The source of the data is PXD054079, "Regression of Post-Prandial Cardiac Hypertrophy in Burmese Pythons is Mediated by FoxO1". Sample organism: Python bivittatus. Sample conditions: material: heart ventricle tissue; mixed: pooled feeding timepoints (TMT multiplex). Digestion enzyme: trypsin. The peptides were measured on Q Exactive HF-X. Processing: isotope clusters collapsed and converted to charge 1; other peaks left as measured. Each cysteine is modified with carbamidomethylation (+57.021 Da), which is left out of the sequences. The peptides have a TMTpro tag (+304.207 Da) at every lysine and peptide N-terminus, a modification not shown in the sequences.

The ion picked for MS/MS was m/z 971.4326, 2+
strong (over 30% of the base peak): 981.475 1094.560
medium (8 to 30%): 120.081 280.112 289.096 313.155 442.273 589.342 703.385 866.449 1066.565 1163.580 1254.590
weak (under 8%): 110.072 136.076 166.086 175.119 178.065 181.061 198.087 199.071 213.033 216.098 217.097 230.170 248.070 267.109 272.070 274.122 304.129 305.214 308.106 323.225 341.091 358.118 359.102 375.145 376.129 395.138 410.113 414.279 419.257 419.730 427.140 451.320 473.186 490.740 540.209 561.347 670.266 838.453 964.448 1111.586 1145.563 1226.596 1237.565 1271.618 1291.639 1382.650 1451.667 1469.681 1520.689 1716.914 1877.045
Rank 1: HFNYDICQSCFF
Match confidence: 99%
Alternative assignments: none in contention
Mods: only the fixed ones
Theoretical neutral mass: 1940.8510 Da
Matched intensity: 81%
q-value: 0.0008
Precursor neutral mass: 1940.851 Da
Order taken from the database: none
Explained peaks: 981.475 b(5); 1094.560 b(6); 703.385 b(3); 120.081 immonium F; 442.273 b(1); 1254.590 b(7); 1066.565 a(6); 866.449 b(4); 280.112 CF-CO internal; 289.096 CQ internal; 589.342 b(2); 313.155 y(2); 1226.596 a(7); 1382.650 b(8); 248.070 SC internal; 376.129 CQS internal; 358.118 CQS-H2O internal; 964.448 b(5)-NH3; 308.106 CF internal; 1451.667 b(9)-H2O; 414.279 a(1); 838.453 a(4); 305.214 whole tag; 110.072 immonium H; 198.087 QS-H2O internal; 166.086 y(1); 1469.681 b(9); 561.347 a(2); 1237.565 b(7)-NH3; 216.098 QS internal; 274.122 IC internal; 473.186 y(3); 395.138 SCF internal; 136.076 immonium Y; 540.209 FNYD internal; 670.266 y(5)-H2O